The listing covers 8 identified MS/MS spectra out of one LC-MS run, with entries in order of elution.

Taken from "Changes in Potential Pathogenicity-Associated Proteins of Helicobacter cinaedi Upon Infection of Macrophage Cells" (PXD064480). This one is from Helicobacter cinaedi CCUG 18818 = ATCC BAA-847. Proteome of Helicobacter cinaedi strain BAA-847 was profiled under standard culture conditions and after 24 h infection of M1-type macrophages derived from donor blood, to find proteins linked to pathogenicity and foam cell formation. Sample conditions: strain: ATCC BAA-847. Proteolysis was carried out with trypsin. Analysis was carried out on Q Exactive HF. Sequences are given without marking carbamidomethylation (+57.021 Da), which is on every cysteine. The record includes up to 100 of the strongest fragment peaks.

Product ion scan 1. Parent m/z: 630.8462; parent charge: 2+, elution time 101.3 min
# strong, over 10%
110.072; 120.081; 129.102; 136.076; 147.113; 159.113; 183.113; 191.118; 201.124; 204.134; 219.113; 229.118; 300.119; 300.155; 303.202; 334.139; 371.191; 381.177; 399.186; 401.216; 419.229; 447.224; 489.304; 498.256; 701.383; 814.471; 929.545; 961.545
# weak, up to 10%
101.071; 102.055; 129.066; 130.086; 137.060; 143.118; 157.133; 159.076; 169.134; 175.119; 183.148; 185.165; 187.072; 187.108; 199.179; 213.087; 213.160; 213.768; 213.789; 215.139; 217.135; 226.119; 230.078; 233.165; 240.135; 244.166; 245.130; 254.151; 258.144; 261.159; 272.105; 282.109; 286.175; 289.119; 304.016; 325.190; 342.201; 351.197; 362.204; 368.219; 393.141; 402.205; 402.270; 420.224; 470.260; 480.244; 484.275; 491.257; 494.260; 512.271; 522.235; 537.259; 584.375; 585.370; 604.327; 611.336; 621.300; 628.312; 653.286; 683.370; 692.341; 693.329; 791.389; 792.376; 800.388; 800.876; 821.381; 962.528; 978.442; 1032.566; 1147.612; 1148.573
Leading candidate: LDAFLPDSVVGK (confidence 0.99)
PTMs: none | Elemental formula: C58H93N13O18 | Bond coverage: 11 of 11
Peak identities:
y7: 701.383
b2: 229.118
y1-H2O: 129.102
b3: 300.155
Imm-F: 120.081
y8: 814.471
int(PDSV): 399.186
y3: 303.202
a2: 201.124
int(DAF): 334.139
int(PDSVV): 498.256
int(AF-CO): 191.118
y1: 147.113
a4: 419.229
int(AF): 219.113
int(PDS): 300.119
y2: 204.134
y5: 489.304
b4: 447.224
y9: 961.545
y1-NH3: 130.086
int(FL-CO): 233.165
y10: 1032.566
int(PDS-H2O): 282.109
y2-NH3: 187.108
int(PD): 213.087
y6: 604.327
y11: 1147.612
y7^2: 351.197
int(DA): 187.072
y4: 402.270
y3-NH3: 286.175
int(FL): 261.159
int(DA-CO): 159.076
y7-H2O: 683.370

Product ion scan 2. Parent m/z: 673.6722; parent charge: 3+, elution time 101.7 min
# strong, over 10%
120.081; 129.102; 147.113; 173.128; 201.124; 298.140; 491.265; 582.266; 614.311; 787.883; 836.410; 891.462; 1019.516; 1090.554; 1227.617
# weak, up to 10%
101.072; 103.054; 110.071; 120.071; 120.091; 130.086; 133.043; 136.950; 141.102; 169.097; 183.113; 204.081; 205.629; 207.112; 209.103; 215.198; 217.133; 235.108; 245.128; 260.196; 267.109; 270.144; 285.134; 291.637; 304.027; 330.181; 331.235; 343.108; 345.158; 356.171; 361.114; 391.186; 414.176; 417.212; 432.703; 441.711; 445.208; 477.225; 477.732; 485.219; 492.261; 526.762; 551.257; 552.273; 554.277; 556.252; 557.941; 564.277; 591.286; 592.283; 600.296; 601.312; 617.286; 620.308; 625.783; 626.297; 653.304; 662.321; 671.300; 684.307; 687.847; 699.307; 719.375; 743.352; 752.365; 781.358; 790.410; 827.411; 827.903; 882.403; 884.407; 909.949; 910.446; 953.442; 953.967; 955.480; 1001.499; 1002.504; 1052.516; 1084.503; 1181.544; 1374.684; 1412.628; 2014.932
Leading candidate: ISFPAEFHAQTAVECALK (confidence 0.99)
PTMs: only the fixed ones | Elemental formula: C91H139N23O27S | Bond coverage: 16 of 17
Peak identities:
Imm-F: 120.081
y15^2: 836.410
y10: 1090.554
int(PAE): 298.140
y8: 891.462
a2: 173.128
b2: 201.124
y11: 1227.617
y9: 1019.516
int(PAEFH): 582.266
y1: 147.113
y4: 491.265
y1-H2O: 129.102
y11^2: 614.311
y14^2: 787.883
y2: 260.196
y5: 620.308
y7: 790.410
y15^3: 557.941
b3-H2O: 330.181
int(PAEFHA): 653.304
Imm-H: 110.071
y6: 719.375
int(PA): 169.097
int(FPAE): 445.208
y9-NH3: 1002.504
int(SF-CO): 207.112
y1-NH3: 130.086
b2-H2O: 183.113
y12^2: 687.847
int(FP-CO): 217.133
int(PA-CO): 141.102
y3: 331.235
y16^2 M+1: 910.446
int(FH): 285.134
y13^2: 752.365
y15-NH3^2: 827.903
y12: 1374.684
int(EFH): 414.176
int(FP): 245.128
y16^2: 909.949
int(HA): 209.103
Imm-C(cam): 133.043
y13-H2O^2: 743.352
int(CAL): 345.158
int(SF): 235.108
int(FHA): 356.171
y15-H2O^2: 827.411
y9-H2O: 1001.499
Imm-Q: 101.072

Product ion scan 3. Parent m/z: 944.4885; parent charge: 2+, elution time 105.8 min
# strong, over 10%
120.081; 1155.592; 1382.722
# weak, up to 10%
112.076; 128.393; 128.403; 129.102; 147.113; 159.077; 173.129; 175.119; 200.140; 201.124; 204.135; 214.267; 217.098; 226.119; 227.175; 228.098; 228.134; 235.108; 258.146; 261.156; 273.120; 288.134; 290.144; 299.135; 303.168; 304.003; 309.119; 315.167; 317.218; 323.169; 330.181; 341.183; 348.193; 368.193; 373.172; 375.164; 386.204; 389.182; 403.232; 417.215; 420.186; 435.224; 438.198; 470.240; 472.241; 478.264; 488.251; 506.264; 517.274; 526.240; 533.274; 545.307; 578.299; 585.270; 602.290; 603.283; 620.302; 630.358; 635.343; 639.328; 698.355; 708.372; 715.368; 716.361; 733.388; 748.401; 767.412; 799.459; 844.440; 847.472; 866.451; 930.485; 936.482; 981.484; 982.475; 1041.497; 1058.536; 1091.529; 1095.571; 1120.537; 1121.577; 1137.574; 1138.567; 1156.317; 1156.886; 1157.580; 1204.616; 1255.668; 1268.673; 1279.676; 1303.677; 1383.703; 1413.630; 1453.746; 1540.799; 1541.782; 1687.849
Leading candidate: SLFSANIPQYHLNLDR (confidence 0.99)
PTMs: none | Elemental formula: C85H130N24O25 | Bond coverage: 14 of 15
Peak identities:
y9: 1155.592
Imm-F: 120.081
y11: 1382.722
a2: 173.129
y9^2: 578.299
y7: 930.485
b2: 201.124
y1: 175.119
y5: 630.358
b5-H2O: 488.251
y10: 1268.673
y4: 517.274
int(FSAN): 420.186
y9-NH3: 1138.567
y2-NH3: 273.120
y6: 767.412
b7: 733.388
b3: 348.193
y13: 1540.799
int(PQY): 389.182
b6-H2O: 602.290
y12: 1453.746
b4-H2O: 417.215
b6-NH3: 603.283
y8: 1058.536
int(FS): 235.108
b4: 435.224
y3-NH3: 386.204
b6: 620.302
int(NI-CO): 200.140
b5: 506.264
int(PQ): 226.119
b7-NH3: 716.361
int(FS-H2O): 217.098
int(PQYHL): 639.328
int(SA): 159.077
y9-H2O: 1137.574
y8-NH3: 1041.497
int(NI): 228.134
int(PQYH): 526.240
b7-H2O: 715.368
y2: 290.144
b10: 1121.577
y14^2: 844.440
y3: 403.232
b3-H2O: 330.181
a5: 478.264
y14: 1687.849

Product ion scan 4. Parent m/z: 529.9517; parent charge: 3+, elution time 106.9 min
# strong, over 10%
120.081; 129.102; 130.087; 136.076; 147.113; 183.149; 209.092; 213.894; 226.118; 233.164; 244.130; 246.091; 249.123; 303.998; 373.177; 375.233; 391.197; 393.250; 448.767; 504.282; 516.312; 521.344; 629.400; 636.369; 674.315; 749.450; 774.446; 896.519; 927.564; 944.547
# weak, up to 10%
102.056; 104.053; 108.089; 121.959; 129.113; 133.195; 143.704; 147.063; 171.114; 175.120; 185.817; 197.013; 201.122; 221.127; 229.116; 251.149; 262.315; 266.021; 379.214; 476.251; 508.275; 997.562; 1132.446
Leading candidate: DKEFATFIDKFVK (confidence 0.99)
PTMs: none | Elemental formula: C76H114N16O21 | Bond coverage: 9 of 12
Peak identities:
Imm-F: 120.081
y1-H2O: 129.102
y5: 636.369
y6: 749.450
y1: 147.113
int(TF): 249.123
b2: 244.130
b2-H2O: 226.118
y7: 896.519
y3: 393.250
y1-NH3: 130.087
int(FIDK): 504.282
b6-H2O: 674.315
b3: 373.177
y6^2: 375.233
y7^2: 448.767
int(DKF): 391.197
y4: 521.344
int(ID): 229.116
y8: 997.562
int(KEFA): 476.251
int(ID-CO): 201.122
Imm-E: 102.056
int(TF-CO): 221.127

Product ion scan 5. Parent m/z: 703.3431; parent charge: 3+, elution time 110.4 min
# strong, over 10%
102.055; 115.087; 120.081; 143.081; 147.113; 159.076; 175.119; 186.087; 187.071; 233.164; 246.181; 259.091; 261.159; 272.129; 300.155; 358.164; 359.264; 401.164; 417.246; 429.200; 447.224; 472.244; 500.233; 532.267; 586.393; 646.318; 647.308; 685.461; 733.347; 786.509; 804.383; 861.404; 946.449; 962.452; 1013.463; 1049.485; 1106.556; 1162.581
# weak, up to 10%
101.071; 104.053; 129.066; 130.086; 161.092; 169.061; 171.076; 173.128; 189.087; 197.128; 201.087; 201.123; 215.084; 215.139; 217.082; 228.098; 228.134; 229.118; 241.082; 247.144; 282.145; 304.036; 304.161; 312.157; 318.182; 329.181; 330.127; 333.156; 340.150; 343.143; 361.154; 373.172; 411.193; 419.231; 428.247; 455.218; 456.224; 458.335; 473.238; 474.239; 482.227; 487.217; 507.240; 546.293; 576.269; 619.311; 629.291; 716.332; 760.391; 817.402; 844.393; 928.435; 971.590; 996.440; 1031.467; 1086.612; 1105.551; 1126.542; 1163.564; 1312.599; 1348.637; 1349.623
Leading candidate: AAEEVFLGEISTGASNDLER (confidence 0.99)
PTMs: none | Elemental formula: C89H142N24O35 | Bond coverage: 18 of 19
Peak identities:
y8: 861.404
y10: 1049.485
y6: 733.347
y9: 962.452
y7: 804.383
b2: 143.081
y3: 417.246
int(LGE): 300.155
y1: 175.119
int(GE): 187.071
b4: 401.164
Imm-F: 120.081
b6: 647.308
a2: 115.087
y5: 646.318
int(EE): 259.091
int(FL): 261.159
b5: 500.233
b9: 946.449
int(FL-CO): 233.164
int(TG): 159.076
b3: 272.129
int(FLGE): 447.224
Imm-E: 102.055
y4: 532.267
int(AEEV): 429.200
y11: 1162.581
int(AE): 201.087
int(AEE): 330.127
int(VF): 247.144
y10-H2O: 1031.467
y2: 304.161
int(EE-H2O): 241.082
b6-H2O: 629.291
b7: 760.391
int(IS): 201.123
int(ST): 189.087
y13: 1348.637
int(ST-H2O): 171.076
b8: 817.402
int(IS-CO): 173.128
int(EV): 229.118
int(FLG): 318.182
y6-NH3: 716.332
a6: 619.311
int(GA-CO): 101.071
int(LGE-H2O): 282.145
int(ST-CO): 161.092
a4: 373.172
int(GE-H2O): 169.061
b9-H2O: 928.435
b5-H2O: 482.227
int(GA): 129.066

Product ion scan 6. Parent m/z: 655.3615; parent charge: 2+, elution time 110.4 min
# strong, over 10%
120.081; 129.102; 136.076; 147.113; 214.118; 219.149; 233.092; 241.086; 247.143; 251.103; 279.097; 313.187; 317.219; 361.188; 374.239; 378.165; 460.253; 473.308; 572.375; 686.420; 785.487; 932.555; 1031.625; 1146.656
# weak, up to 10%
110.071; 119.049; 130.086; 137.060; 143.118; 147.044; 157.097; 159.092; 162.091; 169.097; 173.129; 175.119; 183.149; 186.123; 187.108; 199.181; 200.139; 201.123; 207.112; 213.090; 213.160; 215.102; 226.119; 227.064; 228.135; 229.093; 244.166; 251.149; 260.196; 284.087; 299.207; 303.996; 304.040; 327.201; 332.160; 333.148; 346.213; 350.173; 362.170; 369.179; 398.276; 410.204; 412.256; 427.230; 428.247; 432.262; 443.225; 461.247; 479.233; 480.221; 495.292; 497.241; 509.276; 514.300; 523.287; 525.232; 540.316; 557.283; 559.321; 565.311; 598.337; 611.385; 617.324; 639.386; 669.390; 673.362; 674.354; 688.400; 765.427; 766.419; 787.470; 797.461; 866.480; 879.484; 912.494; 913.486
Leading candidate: YDVFVNVVGGIK (confidence 0.99)
PTMs: none | Elemental formula: C62H96N14O17 | Bond coverage: 11 of 11
Peak identities:
b2: 279.097
Imm-Y: 136.076
y9: 932.555
y8: 785.487
y7: 686.420
y4: 374.239
y5: 473.308
a2: 251.103
b3: 378.165
Imm-F: 120.081
int(VF-CO): 219.149
y10: 1031.625
int(VN): 214.118
y6: 572.375
int(VF): 247.143
y1-H2O: 129.102
int(VNV): 313.187
int(FVN): 361.188
y1: 147.113
int(VFVN): 460.253
y11: 1146.656
y3: 317.219
int(DVF): 362.170
int(VN-CO): 186.123
y1-NH3: 130.086
int(DV-CO): 187.108
y2: 260.196
b4: 525.232
y7-NH3: 669.390
a4: 497.241
int(VG): 157.097
int(VGGI): 327.201
a3: 350.173
int(DV): 215.102
int(GGI): 228.135
y3-H2O: 299.207
y11-NH3^2: 565.311
int(VNVV): 412.256
int(VFV): 346.213

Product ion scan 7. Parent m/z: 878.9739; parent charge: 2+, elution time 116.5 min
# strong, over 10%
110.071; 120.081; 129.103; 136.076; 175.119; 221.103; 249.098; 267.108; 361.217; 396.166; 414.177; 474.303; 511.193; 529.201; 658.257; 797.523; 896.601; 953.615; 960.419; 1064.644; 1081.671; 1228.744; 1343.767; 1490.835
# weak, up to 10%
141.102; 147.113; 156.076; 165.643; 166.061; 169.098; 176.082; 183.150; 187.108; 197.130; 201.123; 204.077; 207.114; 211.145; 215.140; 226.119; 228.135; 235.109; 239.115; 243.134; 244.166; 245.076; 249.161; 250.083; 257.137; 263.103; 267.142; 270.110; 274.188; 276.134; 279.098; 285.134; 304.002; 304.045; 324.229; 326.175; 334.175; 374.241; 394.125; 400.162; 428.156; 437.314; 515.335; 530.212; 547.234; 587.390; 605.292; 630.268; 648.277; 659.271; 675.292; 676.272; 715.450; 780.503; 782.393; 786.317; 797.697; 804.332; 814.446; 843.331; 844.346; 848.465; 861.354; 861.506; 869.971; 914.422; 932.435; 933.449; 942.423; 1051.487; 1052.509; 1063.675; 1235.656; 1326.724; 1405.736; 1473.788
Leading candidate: EHFDFQGVPLLLSVR (confidence 0.99)
PTMs: none | Elemental formula: C82H125N21O22 | Bond coverage: 13 of 14
Peak identities:
y7: 797.523
b2: 267.108
b2-H2O: 249.098
y9: 953.615
y13: 1490.835
y12: 1343.767
y11: 1228.744
y10: 1081.671
b4-H2O: 511.193
b3: 414.177
y1: 175.119
Imm-H: 110.071
b4: 529.201
b3-H2O: 396.166
b8: 960.419
Imm-F: 120.081
y3: 361.217
y8: 896.601
b5-H2O: 658.257
y4: 474.303
y10-NH3: 1064.644
b5: 676.272
b7-H2O: 843.331
a5: 648.277
b6-H2O: 786.317
b6: 804.332
y5: 587.390
a2: 239.115
int(SV-H2O): 169.098
int(PL-CO): 183.150
b7: 861.354
y14^2: 814.446
int(PLL): 324.229
y7-NH3: 780.503
int(HFD): 400.162
int(PL): 211.145
int(FD): 263.103
int(FD-CO): 235.109
y2: 274.188
int(FQ): 276.134
p-H2O^2: 869.971
int(LS): 201.123
int(PLLL): 437.314
int(HF): 285.134
int(VP): 197.130
int(SV): 187.108

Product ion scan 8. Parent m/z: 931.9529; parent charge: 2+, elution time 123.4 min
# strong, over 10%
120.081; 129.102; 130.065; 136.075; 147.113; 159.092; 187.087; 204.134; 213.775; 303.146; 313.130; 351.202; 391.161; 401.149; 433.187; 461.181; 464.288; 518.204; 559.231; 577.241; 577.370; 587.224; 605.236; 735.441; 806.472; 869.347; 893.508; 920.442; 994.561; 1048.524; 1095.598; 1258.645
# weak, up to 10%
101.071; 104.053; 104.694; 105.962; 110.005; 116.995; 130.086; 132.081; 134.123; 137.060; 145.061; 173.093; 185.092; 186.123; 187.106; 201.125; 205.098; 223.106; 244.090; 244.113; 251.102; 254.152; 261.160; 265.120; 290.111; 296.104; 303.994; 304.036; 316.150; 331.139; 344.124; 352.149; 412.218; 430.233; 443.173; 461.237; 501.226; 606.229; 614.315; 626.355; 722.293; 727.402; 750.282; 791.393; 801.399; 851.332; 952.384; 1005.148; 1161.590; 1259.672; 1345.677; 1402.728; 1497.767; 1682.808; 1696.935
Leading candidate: [Gln->pyro-Glu]-QYWGSYTTSAGTILFGK (confidence 0.99)
PTMs: cyclisation to pyroglutamate on the N-terminus | Elemental formula: C88H123N19O26 | Bond coverage: 13 of 16
Peak identities:
Imm-W: 159.092
b4: 518.204
y2: 204.134
b5-H2O: 587.224
b3: 461.181
y4: 464.288
y11: 1095.598
y3: 351.202
y9: 893.508
int(WGS-H2O): 313.130
b5: 605.236
y7: 735.441
y10: 994.561
Imm-Y: 136.075
a3: 433.187
Imm-F: 120.081
y1: 147.113
y1-H2O: 129.102
a5: 577.241
y8: 806.472
y5: 577.370
b7: 869.347
b6-H2O: 750.282
y14: 1402.728
b8-H2O: 952.384
int(WGS): 331.139
int(YT): 265.120
y2-NH3: 187.106
int(SY): 251.102
y2-H2O: 186.123
int(SY-CO): 223.106
y1-NH3: 130.086
b7-H2O: 851.332
int(SYT): 352.149
int(FG): 205.098
int(GS): 145.061
Imm-Q: 101.071
b3-H2O: 443.173
int(LF): 261.160